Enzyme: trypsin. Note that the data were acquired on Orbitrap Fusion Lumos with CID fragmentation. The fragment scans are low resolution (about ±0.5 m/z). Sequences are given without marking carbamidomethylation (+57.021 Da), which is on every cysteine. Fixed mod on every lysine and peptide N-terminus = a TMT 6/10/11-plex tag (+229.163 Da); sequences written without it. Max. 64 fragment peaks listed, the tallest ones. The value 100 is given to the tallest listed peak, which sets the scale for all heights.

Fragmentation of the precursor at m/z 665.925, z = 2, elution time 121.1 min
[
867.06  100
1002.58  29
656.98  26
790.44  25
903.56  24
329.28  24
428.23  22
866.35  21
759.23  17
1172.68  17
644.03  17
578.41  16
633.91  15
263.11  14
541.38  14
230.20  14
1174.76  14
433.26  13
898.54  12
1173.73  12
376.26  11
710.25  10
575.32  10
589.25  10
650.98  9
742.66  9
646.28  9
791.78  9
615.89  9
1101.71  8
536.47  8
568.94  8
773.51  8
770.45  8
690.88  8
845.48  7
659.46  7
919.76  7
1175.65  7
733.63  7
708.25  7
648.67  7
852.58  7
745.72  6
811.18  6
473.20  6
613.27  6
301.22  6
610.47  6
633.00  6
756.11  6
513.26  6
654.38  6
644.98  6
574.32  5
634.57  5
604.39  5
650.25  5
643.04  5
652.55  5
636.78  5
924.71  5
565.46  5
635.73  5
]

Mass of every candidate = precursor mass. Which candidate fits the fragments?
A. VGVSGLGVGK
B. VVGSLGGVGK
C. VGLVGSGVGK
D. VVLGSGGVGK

Answer: D

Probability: 0.99
Peak annotations: {"y1 +K": 376.26, "y2 +G": 433.26, "y4 +GV": 589.25, "y5 +G": 646.28, "y7 +GS": 790.44, "y8 +L": 903.56, "y9 +V": 1002.58, "b1 +V": 329.28, "b2 +V": 428.23, "b3 +L": 541.38, "b8": 898.54, "y7-NH3": 773.51, "a1": 301.22, "parent-H2O^2": 656.98}